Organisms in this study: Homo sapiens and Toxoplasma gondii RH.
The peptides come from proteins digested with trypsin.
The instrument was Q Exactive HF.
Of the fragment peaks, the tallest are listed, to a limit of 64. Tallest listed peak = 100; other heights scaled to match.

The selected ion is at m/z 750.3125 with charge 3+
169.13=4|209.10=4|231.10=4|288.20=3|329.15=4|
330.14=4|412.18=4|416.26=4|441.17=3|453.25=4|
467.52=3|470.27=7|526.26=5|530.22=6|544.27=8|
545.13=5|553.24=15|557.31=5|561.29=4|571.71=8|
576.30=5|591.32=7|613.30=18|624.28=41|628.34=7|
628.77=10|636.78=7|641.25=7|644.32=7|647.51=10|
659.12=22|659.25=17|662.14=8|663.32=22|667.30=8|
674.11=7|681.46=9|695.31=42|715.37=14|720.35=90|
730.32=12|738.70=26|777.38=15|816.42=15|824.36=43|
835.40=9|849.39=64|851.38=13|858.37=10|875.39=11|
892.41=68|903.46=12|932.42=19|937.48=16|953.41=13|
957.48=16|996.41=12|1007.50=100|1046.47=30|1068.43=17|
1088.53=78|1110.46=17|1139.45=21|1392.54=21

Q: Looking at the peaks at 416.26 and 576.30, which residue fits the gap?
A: The observed gap, 160.04, agrees with the residue mass of cysteine (C) with carbamidomethylation, 160.03.

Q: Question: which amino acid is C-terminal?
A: R, arginine.

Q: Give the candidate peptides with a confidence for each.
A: HASQEAAEEDANM[+15.9949]EGSC[+57.0215]QIR
Confidence: 0.99

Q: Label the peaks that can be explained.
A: y_2 = 288.20, y_3 = 416.26, y_4 = 576.30, y_5 = 663.32, y_6 = 720.35, y_7 = 849.39, y_9 = 1110.46, b_2 = 209.10, b_5 = 553.24, b_6 = 624.28, b_7 = 695.31, b_8 = 824.36, b_9 = 953.41, b_10 = 1068.43, y_8-CH4SO = 932.42, y_9-CH4SO = 1046.47

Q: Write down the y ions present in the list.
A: y2, y3, y4, y5, y6, y7 and y9.